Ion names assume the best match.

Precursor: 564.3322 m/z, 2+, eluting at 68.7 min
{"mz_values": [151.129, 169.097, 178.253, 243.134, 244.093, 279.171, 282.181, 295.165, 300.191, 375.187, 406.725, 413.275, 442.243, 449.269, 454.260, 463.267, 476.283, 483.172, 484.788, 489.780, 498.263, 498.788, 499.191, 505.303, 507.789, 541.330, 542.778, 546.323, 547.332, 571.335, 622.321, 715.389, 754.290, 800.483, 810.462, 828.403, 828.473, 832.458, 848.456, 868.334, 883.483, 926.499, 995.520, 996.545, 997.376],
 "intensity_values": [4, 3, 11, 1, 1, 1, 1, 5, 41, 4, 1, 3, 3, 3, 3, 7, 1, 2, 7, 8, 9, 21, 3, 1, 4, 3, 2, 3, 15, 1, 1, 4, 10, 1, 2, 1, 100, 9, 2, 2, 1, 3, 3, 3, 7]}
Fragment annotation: [(300.191, "y3 +PAL"), (413.275, "y4 +L"), (507.789, "y10 2+"), (571.335, "b5"), (715.389, "b7 +GS"), (828.473, "b8 +L"), (463.267, "b9 2+ +P"), (498.788, "b10 2+ +A"), (282.181, "y3-H2O"), (810.462, "b8-H2O"), (454.260, "b9-H2O 2+"), (489.780, "b10-H2O 2+"), (800.483, "a8"), (169.097, "internal PA")]
Suggested sequence: LPRGFGSLPAL, confident, 99%
Mods: none
Chemical formula: C53H86N14O13
Theoretical neutral mass: 1126.6499 Da
Precursor mass error: -0.0 ppm
Explained intensity: 62%
Backbone bonds with an ion: 6 of 10
Measured neutral mass: 1126.650 Da

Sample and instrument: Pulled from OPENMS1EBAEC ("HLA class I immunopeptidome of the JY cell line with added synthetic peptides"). Sample organism: Homo sapiens. Experimental condition: strain: JY cell line. No protease was added before measurement. Frag. method: CID.